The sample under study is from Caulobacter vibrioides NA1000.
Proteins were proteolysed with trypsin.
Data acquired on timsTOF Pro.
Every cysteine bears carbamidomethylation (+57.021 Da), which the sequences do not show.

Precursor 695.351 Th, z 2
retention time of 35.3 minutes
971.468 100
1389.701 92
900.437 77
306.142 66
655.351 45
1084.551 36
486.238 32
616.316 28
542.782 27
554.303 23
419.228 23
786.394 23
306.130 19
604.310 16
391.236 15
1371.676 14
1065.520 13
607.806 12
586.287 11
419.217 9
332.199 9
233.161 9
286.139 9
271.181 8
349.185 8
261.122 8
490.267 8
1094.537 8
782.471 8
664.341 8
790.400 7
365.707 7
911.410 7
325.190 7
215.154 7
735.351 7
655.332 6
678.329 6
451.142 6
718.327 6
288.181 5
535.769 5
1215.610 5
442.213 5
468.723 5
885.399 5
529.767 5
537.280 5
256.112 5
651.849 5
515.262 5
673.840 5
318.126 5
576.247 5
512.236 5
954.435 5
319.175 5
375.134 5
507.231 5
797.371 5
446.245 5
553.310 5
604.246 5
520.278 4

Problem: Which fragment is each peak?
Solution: y4 at 554.303; y5 +T at 655.351; y6 +M at 786.394; y7 +N at 900.437; y8 +A at 971.468; y8++ at 486.238; y9 +L at 1084.551; y9++ at 542.782; y10++ +F at 616.316; b3 +SAF at 306.142; b4 +L at 419.228; b5 +A at 490.267; b6 +N at 604.310; b7 +M at 735.351; y2-NH3 at 271.181; y4-NH3 at 537.280; y7-NH3++ at 442.213; y8-NH3 at 954.435; y10-NH3++ at 607.806; b6-H2O at 586.287; b7-NH3 at 718.327; a4 at 391.236; prec at 1389.701; internal AFL at 332.199

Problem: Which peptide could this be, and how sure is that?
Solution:
  SAFLANMTHELR - 99%

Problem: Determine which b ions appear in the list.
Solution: b3, b4, b5, b6 and b7.

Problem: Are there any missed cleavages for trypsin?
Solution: There are none.

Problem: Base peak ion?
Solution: The peak at m/z 971.468 is y8: the last 8 residues (ANMTHELR), charge 1+.